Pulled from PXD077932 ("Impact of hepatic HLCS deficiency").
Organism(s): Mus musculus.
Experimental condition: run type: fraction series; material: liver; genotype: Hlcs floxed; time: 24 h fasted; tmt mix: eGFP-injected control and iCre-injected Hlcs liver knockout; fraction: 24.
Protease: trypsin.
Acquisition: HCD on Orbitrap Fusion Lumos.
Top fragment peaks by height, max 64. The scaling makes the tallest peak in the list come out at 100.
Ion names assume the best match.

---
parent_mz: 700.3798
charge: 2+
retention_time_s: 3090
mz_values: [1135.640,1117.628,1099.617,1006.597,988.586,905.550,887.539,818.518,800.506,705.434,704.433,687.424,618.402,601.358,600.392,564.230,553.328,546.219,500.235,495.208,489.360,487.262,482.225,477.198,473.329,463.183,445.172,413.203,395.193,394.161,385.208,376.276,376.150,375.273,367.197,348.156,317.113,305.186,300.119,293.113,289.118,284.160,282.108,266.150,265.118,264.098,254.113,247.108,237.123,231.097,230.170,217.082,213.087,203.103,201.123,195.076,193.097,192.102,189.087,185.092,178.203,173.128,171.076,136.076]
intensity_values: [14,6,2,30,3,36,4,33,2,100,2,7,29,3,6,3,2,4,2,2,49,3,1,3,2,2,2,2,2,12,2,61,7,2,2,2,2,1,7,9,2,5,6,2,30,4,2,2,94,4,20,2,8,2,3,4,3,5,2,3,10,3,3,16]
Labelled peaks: 376.276 (y1 +K(tmt)); 489.360 (y2 +I); 618.402 (y3 +E); 705.434 (y4 +S); 818.518 (y5 +L); 905.550 (y6 +S); 1006.597 (y7 +T); 1135.640 (y8 +E); 265.118 (b2 +TY); 394.161 (b3 +E); 495.208 (b4 +T); 600.392 (y3-18); 687.424 (y4-18); 800.506 (y5-18); 887.539 (y6-18); 988.586 (y7-18); 1117.628 (y8-18); 247.108 (b2-18); 376.150 (b3-18); 477.198 (b4-18); 564.230 (b5-18); 237.123 (a2); 171.076 (int TS-18); 173.128 (int SL-28); 189.087 (int TS); 201.123 (int SL); 203.103 (int ET-28); 213.087 (int ET-18); 217.082 (int SE); 231.097 (int ET); 293.113 (int YE); 136.076 (imm. Y); 230.170 (whole tag)
Sequence: TYETSLSEIK(tmt) (99%)
PTMs: a TMT 6/10/11-plex tag on K10
Molecular formula: C59[13C]4H103N12[15N]O22
Monoisotopic mass: 1398.7445 Da
Mass error: +0.4 ppm
Explained intensity: 87%
Bonds covered: 8 of 9
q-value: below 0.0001
Protein: Microtubule-associated tumor suppressor 1 homolog (Mtus1, Q5HZI1)
Species: Mus musculus